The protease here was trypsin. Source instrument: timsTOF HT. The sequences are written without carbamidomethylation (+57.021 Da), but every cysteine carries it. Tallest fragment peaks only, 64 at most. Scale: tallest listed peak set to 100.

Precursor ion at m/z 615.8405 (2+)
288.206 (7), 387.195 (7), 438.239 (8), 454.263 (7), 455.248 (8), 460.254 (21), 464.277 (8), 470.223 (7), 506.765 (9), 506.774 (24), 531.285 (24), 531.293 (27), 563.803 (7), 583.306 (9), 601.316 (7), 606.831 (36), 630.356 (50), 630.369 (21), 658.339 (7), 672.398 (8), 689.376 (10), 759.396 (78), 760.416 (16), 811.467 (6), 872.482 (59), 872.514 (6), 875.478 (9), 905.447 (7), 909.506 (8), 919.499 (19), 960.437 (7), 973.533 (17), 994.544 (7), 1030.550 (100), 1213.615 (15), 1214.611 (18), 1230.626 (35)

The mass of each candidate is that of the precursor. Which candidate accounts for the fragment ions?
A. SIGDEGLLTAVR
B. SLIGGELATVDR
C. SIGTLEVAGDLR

The answer is SIGTLEVAGDLR, option C.

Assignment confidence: confident, 99%
Fragment annotation:
ion	m/z
y2	288.206
b5-H2O	454.263
y4	460.254
y10-H2O(2+)	506.774
y5	531.285
y11-NH3(2+)	563.803
b6-H2O	583.306
b6	601.316
precursor-H2O(2+)	606.831
y6	630.356
y7	759.396
y8	872.482
y9	973.533
y10	1030.550